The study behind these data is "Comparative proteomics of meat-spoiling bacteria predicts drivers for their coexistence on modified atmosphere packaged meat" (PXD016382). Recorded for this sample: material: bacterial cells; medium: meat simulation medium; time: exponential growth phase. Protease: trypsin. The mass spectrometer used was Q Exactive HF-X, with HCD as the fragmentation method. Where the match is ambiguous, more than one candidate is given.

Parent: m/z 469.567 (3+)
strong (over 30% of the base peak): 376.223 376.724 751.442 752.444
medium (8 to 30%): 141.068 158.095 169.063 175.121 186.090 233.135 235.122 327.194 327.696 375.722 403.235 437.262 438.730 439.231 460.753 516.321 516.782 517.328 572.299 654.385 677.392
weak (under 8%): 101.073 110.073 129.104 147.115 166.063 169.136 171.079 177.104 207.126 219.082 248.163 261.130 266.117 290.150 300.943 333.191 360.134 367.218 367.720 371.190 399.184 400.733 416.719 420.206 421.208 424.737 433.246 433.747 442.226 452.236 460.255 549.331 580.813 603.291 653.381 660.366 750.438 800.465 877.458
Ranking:
1. DMQGSEVETVRR (confidence 0.40)
Matched peaks:
158.095 → y1-NH3
175.121 → y1
219.082 → a2
516.782 → y9^2+
572.299 → y10-NH3^2+
580.813 → y10^2+
660.366 → y5